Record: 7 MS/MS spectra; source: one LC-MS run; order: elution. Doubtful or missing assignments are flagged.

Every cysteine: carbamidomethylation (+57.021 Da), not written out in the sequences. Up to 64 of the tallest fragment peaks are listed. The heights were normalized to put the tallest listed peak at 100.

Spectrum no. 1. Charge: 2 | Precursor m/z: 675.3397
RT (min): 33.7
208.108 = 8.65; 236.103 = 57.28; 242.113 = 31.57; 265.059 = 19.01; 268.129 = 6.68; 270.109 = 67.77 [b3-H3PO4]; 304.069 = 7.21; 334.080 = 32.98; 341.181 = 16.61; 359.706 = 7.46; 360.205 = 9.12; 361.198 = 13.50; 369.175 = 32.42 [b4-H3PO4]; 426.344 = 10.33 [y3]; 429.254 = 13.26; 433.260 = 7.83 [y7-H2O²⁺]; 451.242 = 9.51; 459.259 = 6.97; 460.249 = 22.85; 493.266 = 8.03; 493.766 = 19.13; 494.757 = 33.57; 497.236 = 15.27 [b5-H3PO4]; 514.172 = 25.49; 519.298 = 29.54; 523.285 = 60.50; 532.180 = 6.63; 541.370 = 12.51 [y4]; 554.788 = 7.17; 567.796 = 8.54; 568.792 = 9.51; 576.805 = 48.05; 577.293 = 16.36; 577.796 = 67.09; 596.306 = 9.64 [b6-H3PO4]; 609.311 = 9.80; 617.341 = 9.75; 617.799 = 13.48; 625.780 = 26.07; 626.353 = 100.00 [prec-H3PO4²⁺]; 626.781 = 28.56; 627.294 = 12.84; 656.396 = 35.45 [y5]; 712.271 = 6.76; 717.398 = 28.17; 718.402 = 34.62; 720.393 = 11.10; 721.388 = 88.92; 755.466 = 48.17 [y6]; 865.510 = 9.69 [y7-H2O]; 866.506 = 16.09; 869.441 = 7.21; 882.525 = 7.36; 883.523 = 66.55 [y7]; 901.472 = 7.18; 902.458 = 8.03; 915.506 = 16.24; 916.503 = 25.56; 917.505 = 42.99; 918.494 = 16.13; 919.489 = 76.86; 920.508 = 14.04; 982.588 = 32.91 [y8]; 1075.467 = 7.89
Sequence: GT(ph)EVQVDDIK(+4)R(+6), very strong, 99%
Monoisotopic mass: 1348.6633 Da
Precursor error: +1.1 ppm
Matched intensity: 29%
Cleavages seen: 6 of 10
From protein: RuvB-like 2 (RUVBL2, Q9Y230)
Location: 418-428
Protein's organism: Homo sapiens
Order taken from the database: G1-E3, I9-R11

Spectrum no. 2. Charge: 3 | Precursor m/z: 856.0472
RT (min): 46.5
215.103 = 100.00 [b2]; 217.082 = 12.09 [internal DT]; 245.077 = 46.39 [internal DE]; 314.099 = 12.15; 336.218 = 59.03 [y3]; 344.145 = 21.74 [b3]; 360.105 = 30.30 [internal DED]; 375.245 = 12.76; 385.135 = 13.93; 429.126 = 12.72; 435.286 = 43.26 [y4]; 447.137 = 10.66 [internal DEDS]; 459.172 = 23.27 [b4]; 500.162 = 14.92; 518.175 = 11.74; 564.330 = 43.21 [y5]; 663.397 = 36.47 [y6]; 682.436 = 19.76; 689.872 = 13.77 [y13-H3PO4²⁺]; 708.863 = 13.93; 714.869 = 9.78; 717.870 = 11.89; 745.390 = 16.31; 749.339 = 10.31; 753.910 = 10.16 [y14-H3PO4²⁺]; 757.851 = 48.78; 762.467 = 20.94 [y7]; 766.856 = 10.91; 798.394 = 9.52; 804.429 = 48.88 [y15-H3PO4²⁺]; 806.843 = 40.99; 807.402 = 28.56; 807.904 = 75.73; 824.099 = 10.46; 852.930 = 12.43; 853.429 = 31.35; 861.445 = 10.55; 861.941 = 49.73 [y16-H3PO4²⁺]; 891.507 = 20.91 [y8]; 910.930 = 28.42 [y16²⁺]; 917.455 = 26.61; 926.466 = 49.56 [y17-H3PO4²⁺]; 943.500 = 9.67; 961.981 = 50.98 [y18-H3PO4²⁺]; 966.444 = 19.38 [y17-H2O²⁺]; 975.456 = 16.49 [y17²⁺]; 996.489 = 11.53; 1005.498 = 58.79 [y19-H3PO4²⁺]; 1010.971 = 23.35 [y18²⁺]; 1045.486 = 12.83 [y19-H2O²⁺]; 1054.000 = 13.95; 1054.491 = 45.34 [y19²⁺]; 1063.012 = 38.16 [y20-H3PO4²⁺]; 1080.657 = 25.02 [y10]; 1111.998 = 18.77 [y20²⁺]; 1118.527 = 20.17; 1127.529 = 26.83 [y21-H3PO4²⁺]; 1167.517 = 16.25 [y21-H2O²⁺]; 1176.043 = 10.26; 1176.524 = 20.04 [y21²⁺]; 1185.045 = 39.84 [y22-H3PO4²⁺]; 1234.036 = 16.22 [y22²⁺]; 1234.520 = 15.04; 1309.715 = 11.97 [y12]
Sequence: VDEDSAEDTQS(ph)NDGK(+4)EVVEVGQK(+4), strong, 90%; alternatively VDEDSAEDT(ph)QSNDGK(+4)EVVEVGQK(+4), very weak, 5%
These differ only in where the modification sits.
Monoisotopic mass: 2565.1207 Da
Precursor error: -0.4 ppm
Matched intensity: 67%
Cleavages seen: 15 of 22
From protein: STE20-like serine/threonine-protein kinase (SLK, Q9H2G2)
Location: 561-583
Protein's organism: Homo sapiens
Order taken from the database: D8-S11, N12-D13, G14-K15, G21-K23

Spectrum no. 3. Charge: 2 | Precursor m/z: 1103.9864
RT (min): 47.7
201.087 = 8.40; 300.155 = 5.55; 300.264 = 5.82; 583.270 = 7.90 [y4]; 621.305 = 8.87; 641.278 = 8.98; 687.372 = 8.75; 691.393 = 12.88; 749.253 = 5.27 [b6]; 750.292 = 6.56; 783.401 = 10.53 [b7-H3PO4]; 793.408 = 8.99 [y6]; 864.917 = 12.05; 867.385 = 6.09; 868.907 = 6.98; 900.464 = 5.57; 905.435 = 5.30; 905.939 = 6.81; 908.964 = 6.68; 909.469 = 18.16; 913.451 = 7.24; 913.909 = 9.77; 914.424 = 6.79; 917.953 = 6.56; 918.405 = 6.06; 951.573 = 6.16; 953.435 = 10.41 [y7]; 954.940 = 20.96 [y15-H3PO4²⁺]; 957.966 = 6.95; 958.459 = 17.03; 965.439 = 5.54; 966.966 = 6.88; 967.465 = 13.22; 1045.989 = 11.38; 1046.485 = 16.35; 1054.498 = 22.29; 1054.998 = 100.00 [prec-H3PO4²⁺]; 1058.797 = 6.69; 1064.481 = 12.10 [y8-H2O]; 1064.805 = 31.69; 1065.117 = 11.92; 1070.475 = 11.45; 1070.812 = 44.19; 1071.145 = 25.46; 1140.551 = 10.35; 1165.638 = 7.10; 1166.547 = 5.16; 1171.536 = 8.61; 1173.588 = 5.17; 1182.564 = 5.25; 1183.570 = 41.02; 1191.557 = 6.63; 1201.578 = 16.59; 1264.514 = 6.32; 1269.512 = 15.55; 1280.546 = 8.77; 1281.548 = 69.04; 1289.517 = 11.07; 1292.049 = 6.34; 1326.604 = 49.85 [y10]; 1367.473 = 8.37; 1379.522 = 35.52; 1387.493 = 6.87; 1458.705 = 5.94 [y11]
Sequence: LSHS(ph)DEK(+4)PFECPICNQR(+6), moderate, 75%; alternatively LS(ph)HSDEK(+4)PFECPICNQR(+6), very weak, 10%; alternatively another sequence or form, very weak, 15%
These differ only in where the modification sits.

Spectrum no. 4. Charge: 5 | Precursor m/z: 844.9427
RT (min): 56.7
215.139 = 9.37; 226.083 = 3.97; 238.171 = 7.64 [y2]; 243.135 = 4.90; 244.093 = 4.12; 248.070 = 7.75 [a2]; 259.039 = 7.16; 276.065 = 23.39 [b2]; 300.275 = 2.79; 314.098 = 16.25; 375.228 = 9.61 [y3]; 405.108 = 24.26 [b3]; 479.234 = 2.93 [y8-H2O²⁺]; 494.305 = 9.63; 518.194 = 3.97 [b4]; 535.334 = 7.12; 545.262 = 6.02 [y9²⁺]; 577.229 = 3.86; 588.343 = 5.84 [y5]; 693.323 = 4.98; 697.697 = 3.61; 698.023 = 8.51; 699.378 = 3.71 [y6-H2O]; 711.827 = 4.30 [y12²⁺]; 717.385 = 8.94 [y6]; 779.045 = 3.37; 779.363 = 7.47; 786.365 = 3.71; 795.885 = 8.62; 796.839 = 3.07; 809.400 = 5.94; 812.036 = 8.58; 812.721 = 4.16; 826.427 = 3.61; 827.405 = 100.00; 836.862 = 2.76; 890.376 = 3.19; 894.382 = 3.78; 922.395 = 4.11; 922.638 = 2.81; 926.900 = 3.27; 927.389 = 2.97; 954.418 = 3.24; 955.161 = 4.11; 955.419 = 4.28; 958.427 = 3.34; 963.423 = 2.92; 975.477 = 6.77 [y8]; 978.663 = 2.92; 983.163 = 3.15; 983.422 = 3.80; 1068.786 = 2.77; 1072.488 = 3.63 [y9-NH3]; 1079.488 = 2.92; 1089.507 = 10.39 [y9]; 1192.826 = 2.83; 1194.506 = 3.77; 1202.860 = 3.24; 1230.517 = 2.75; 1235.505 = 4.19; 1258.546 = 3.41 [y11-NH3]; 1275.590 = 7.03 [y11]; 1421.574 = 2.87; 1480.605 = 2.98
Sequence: DCELENQEAHEQDGNDELK(+4)DS(ph)EEFGENEEENVHSK(+4), strong, 90%
Monoisotopic mass: 4219.6797 Da
Precursor error: -0.6 ppm
Matched intensity: 31%
Cleavages seen: 11 of 34
From protein: SAFB-like transcription modulator (SLTM, Q9NWH9)
Location: 106-140
Protein's organism: Homo sapiens
Order taken from the database: D1-C2, E5-E23, G25-E26, N31-V32, S34-K35

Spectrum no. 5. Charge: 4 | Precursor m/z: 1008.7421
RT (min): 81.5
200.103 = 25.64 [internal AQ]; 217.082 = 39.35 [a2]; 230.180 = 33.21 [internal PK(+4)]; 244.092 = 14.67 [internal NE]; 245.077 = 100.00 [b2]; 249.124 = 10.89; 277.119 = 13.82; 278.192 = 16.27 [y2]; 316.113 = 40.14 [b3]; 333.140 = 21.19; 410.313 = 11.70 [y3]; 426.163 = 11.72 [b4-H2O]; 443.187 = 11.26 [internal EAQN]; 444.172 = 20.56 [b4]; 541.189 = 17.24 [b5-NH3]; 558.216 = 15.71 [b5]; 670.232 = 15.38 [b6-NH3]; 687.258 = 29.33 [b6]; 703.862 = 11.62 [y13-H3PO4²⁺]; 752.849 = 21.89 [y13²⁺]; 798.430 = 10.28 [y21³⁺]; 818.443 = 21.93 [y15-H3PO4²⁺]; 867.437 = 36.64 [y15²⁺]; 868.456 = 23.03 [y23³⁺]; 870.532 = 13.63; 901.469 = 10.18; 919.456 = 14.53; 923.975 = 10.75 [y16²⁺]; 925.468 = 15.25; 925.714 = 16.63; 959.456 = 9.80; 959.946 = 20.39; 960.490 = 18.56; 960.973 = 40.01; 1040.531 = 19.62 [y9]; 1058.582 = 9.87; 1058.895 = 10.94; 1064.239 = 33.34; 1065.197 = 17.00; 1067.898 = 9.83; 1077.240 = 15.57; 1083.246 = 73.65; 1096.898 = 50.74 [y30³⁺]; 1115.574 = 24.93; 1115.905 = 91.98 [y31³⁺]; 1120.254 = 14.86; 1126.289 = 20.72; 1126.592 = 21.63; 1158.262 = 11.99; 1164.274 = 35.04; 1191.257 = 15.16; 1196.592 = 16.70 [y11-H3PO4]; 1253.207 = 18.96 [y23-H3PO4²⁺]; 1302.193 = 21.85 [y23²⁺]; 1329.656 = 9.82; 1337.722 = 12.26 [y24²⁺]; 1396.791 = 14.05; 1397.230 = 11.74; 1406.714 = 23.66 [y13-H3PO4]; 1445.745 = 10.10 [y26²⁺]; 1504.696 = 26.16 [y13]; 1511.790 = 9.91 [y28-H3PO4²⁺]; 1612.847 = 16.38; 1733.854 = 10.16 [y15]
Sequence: DEAQNEGPATESEAPLK(+4)EDGLLPK(+4)PLSS(ph)GGEEEEK(+4)PR(+6), moderate, 65%; alternatively DEAQNEGPATESEAPLK(+4)EDGLLPK(+4)PLS(ph)SGGEEEEK(+4)PR(+6), very weak, 35%
These differ only in where the modification sits.
From protein: Cell cycle and apoptosis regulator protein 2 (CCAR2, Q8N163)
Location: 600-636
Protein's organism: Homo sapiens

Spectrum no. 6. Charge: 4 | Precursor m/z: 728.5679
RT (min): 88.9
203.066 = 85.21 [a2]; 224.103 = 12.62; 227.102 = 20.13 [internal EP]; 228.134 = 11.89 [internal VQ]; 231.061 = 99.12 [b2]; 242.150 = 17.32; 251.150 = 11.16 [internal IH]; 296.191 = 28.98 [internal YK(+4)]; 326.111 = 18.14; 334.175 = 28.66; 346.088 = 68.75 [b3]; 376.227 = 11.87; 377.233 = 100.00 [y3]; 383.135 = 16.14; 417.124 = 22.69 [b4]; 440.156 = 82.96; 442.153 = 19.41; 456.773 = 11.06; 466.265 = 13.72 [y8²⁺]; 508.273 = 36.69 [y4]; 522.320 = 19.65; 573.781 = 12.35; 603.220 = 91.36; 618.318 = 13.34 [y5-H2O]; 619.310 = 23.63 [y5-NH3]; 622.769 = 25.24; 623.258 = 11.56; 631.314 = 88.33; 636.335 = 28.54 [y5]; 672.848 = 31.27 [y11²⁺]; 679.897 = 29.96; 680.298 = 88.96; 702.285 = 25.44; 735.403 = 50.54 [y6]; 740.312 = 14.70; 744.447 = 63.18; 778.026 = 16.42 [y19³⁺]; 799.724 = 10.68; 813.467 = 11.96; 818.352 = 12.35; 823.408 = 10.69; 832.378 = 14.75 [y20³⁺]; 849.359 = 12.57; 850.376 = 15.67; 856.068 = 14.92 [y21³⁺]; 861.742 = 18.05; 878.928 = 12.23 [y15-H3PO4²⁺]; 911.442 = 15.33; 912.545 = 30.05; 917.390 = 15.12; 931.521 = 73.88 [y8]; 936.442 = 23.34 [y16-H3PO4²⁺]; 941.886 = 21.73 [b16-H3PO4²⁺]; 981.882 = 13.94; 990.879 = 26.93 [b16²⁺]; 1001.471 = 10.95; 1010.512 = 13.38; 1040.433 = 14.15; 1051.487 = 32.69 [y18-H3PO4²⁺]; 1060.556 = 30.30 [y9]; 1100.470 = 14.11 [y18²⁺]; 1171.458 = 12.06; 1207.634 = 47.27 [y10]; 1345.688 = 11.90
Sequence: DDDAYK(+4)TEDS(ph)DDIHFEPVVQMPEK(+4), very strong, 98%
Monoisotopic mass: 2910.2394 Da
Precursor error: +1.1 ppm
Matched intensity: 51%
Cleavages seen: 13 of 23
Order taken from the database: T7-I13, P17-V18, P22-K24

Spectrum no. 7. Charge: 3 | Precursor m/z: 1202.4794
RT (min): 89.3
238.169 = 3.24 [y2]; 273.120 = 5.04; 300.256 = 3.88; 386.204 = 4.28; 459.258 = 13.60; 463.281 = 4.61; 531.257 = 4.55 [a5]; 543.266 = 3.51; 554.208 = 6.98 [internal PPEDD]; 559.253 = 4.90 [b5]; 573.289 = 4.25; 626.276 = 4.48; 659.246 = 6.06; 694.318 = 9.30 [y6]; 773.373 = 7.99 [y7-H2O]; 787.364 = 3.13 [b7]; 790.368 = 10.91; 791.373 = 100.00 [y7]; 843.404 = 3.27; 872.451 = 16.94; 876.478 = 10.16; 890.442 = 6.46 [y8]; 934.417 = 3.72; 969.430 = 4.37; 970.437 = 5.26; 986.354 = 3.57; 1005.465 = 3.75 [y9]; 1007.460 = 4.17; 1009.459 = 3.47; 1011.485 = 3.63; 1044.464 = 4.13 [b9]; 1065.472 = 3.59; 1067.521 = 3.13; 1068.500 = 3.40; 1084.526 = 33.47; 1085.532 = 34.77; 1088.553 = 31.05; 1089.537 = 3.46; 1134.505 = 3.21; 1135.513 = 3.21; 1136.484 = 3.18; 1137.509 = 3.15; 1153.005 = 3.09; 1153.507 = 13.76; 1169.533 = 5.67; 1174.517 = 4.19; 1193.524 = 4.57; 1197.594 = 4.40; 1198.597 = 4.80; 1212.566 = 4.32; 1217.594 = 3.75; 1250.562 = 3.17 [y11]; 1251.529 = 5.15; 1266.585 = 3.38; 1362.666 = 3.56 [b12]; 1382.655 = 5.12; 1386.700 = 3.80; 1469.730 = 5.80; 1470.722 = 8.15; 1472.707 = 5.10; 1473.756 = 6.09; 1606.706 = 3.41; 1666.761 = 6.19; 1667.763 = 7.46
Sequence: AVSDWIDEQEK(+4)GSS(ph)EQAES(ph)DNMDVPPEDDSK(+4), weak, 40%; alternatively AVSDWIDEQEK(+4)GS(ph)SEQAES(ph)DNMDVPPEDDSK(+4), very weak, 35%; alternatively AVSDWIDEQEK(+4)GS(ph)S(ph)EQAESDNMDVPPEDDSK(+4), very weak, 15%
These differ only in where the modification sits.
From protein: Interleukin enhancer-binding factor 3 (ILF3, Q12906)
Location: 44-74
Protein's organism: Homo sapiens

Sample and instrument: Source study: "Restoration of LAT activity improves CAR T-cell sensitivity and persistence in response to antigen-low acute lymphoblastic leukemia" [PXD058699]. Taxon: Homo sapiens. Protein digestion was performed with trypsin. MS/MS on Q Exactive HF-X, fragmentation by HCD.